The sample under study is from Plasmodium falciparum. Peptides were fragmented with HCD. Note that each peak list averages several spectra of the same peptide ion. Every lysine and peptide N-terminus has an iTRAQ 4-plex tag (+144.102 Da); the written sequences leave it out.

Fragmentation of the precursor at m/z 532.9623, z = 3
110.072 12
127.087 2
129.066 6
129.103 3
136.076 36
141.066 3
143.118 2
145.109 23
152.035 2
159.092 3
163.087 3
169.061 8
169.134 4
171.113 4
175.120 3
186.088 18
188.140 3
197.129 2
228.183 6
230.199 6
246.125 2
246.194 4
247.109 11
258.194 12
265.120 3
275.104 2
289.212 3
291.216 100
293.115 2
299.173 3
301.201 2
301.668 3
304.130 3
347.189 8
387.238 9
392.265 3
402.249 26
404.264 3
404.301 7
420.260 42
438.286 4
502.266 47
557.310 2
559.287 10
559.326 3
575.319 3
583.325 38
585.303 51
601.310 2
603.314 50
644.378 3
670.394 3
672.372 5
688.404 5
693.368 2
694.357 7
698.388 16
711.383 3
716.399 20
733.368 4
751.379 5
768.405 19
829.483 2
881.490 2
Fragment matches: 291.216 is y1 +K | 420.260 is y2 +E | 583.325 is y3 +Y | 711.383 is y4 +Q | 768.405 is y5 +G | 881.490 is y6 +I | 258.194 is b1 +L | 387.238 is b2 +E | 502.266 is b3 +D | 603.314 is b4 +T | 716.399 is b5 +I | 829.483 is b6 +I | 402.249 is y2-H2O | 693.368 is y4-H2O | 694.357 is y4-NH3 | 347.189 is y4-H2O++ | 751.379 is y5-NH3 | 585.303 is b4-H2O | 698.388 is b5-H2O | 230.199 is a1 | 575.319 is a4 | 688.404 is a5 | 143.118 is int IG-CO | 171.113 is int IG | 186.088 is int GQ | 265.120 is int YE-CO | 275.104 is int YE-H2O | 293.115 is int YE | 299.173 is int IGQ | 136.076 is Y immonium | 145.109 is intact tag
Peptide candidates:
1) LEDTIIGQYEK	0.99
Modifications: only the fixed ones
Formula: C66[13C]6H117N15[15N]2O23
Theoretical neutral mass: 1595.8650 Da
Taxon: Plasmodium falciparum
Residues whose order the peaks leave open: none